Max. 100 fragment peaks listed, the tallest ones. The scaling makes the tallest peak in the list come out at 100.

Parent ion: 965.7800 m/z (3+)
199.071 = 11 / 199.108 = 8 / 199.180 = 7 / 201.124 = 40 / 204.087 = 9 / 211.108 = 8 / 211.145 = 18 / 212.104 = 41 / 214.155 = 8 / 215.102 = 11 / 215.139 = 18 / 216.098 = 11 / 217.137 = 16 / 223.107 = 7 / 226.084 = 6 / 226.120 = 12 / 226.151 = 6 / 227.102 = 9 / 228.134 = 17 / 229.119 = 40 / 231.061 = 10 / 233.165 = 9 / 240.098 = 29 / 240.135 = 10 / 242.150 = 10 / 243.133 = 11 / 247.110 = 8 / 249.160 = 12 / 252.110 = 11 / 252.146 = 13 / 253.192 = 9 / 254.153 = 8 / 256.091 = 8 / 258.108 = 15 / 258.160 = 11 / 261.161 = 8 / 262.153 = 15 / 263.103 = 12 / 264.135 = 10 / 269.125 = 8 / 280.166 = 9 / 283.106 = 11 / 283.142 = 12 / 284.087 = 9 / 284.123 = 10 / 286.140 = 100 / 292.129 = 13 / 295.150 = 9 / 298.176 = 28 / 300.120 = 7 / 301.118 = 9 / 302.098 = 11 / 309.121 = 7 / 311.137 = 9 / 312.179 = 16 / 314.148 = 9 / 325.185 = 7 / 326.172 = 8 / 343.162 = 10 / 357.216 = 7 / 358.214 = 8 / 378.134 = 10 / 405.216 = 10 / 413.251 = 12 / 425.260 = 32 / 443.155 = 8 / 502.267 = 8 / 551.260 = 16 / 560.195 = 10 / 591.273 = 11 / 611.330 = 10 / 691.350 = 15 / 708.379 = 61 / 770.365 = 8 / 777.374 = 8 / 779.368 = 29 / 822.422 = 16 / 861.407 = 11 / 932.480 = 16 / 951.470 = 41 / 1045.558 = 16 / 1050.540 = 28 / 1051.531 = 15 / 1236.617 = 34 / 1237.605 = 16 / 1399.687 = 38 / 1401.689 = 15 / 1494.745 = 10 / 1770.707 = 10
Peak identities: 312.18 y2 +HR; 425.26 y3 +I; 611.33 y5 +GE; 708.38 y6 +P; 822.42 y7 +N; 951.47 y8 +E; 1050.54 y9 +V; 1236.62 y10 +W; 1399.69 y11 +Y; 286.14 b3 +GLD; 295.15 y2-NH3; 691.35 y6-NH3; 1494.75 y12-H2O; 269.13 int NPG; 284.12 int PGE; 302.10 int DDA; 343.16 int VEN; 378.13 int FDD; 405.22 int QYI
Best candidate: GLDVEFDDAEQYIYWVENPGEIHR as its M+1 isotope
Est. probability: 85%
Modifications: none | Elemental formula: C131H184N32O43 | Monoisotopic mass: 2893.3195 Da | Intensity explained: 35% | Measured neutral mass: 2894.318 Da (M+1 peak)

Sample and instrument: Sampled organism(s): Homo sapiens. The study asks whether protein cargo in exosomes stays ubiquitylated, by profiling the proteome and ubiquitylation sites of human urinary exosomes. Exosome proteins were fractionated and analysed as a total proteome. Ubiquitin-remnant peptides were enriched by immunoprecipitation to map ubiquitylation sites and linkage types. Sample conditions: material: urinary exosomes. Fragmented by HCD.